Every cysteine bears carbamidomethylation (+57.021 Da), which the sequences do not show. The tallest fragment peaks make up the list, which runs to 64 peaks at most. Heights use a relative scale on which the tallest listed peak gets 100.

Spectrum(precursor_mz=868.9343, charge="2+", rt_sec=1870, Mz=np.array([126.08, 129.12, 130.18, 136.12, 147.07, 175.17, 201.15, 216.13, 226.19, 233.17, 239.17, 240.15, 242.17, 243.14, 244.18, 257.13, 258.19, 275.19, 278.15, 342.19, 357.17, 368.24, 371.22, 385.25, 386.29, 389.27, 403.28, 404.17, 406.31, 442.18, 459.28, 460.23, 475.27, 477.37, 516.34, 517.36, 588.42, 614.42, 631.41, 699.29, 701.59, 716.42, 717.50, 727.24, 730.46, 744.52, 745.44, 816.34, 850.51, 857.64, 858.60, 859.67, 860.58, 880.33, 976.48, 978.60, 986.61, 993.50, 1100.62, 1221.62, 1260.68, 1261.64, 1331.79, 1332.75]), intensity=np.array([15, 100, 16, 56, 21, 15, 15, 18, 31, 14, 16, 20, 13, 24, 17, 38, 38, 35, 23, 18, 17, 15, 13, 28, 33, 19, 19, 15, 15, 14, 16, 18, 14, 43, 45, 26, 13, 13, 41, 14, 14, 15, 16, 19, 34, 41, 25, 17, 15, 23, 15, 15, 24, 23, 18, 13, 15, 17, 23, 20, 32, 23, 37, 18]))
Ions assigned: 147.07 = y1 +K, 275.19 = y2 +Q, 403.28 = y3 +Q, 516.34 = y4 +L, 631.41 = y5 +D, 744.52 = y6 +L, 857.64 = y7 +I, 986.61 = y8 +E, 1100.62 = y9 +N, 1260.68 = y10 +C, 1331.79 = y11 +A, 730.46 = y12²⁺ +K, 278.15 = b2 +YN, 406.31 = b3 +K, 477.37 = b4 +A, 880.33 = b7 +CNE, 993.50 = b8 +I, 1221.62 = b10 +LD, 129.12 = y1-H2O, 257.13 = y2-H2O, 385.25 = y3-H2O, 386.29 = y3-NH3, 614.42 = y5-NH3, 389.27 = b3-NH3, 459.28 = b4-H2O, 460.23 = b4-NH3, 976.48 = b8-NH3, 745.44 = y6 isotope, 858.60 = y7 isotope, 1261.64 = y10 isotope, 1332.75 = y11 isotope
Candidate: YNKACNEILDLQQK (0.99)
Modified residues: only the fixed ones
Elemental formula: C74H121N21O25S
Explained intensity: 59%
Bonds covered: 12 of 13
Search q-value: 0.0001
Protein: Uncharacterized protein (A0A913WWE5)
Location: 1339-1352
Species: Exaiptasia diaphana
Order not shown by the fragments: Y1-N2

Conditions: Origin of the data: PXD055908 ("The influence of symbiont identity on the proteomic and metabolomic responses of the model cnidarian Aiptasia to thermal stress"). Species: Exaiptasia diaphana. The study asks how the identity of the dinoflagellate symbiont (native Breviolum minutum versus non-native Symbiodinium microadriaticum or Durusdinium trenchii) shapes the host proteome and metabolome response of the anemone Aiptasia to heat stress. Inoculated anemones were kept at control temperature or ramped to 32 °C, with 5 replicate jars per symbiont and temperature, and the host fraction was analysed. Sample conditions: material: host tissue fraction (symbionts removed). Enzymatic digestion was performed using trypsin. The spectra come from Orbitrap Fusion Lumos, and fragmentation was by HCD. MS2 resolution: low (0.5 m/z tolerance).